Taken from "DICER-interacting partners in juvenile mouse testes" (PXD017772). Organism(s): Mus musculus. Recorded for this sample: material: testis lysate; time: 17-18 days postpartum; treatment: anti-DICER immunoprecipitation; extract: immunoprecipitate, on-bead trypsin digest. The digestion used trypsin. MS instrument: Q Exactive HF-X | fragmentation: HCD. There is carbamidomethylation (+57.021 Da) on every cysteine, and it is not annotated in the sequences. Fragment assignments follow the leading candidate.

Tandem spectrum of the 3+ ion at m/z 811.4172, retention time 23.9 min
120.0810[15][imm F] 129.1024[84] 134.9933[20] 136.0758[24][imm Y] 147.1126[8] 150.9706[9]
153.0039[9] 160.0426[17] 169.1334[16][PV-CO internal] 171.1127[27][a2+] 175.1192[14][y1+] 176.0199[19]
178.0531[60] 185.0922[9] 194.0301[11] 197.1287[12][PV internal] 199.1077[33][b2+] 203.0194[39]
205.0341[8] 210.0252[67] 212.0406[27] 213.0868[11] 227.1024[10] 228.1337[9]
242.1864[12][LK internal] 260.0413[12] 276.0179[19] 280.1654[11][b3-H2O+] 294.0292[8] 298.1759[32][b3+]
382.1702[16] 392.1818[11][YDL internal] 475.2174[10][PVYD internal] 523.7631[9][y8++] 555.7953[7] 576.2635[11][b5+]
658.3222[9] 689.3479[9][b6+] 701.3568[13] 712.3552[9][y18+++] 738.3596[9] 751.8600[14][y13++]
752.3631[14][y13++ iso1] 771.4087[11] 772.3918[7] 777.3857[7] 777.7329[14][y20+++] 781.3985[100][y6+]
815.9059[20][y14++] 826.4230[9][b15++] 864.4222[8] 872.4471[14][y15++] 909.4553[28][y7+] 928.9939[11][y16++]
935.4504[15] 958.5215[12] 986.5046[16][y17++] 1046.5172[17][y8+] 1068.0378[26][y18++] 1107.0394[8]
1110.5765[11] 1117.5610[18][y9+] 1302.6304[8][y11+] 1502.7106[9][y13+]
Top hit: TPVYDLLKAEGQAHQPNFTFR (firm)
Modifications: none; Formula: C111H166N30O32; Calculated mass: 2431.2284 Da; Error: +0.5 ppm; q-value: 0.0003; Protein: RISC-loading complex subunit TARBP2 (Tarbp2, P97473); Order taken from the database: A9-E10, G11-Q12, P16-F20